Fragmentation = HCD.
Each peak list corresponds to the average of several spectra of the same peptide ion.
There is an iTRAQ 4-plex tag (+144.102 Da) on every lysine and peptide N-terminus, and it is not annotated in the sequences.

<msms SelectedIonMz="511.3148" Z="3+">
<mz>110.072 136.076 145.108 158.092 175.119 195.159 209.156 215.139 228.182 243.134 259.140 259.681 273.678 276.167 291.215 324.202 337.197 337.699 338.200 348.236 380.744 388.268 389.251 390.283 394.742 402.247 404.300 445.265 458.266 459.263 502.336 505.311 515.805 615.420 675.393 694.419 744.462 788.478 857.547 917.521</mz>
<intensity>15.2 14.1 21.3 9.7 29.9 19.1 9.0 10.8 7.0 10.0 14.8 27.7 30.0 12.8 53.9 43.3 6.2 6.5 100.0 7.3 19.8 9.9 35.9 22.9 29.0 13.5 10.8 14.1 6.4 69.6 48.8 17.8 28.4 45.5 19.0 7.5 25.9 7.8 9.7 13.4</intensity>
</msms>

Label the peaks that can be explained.
cleaved tag 145.11, y_1-NH3 158.09, y_1 175.12, b_1^2 209.16, internal IT 215.14, internal EL 243.13, y_2-NH3 259.14, b_2^2 273.68, y_2 276.17, b_3^2 338.20, y_3 389.25, b_4^2 394.74, b_5^2 459.26, y_4 502.34, precursor-H2O^3 505.31, b_6^2 515.81, y_5 615.42, b_3 675.39, y_6 744.46, b_4 788.48, y_7 857.55, b_5 917.52

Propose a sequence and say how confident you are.
KEELELLITR - high, 99%

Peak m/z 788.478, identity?
Identity of m/z 788.478: b_4 - the first 4 residues (KEEL), charge 1+.

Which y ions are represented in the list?
y1, y2, y3, y4, y5, y6 and y7.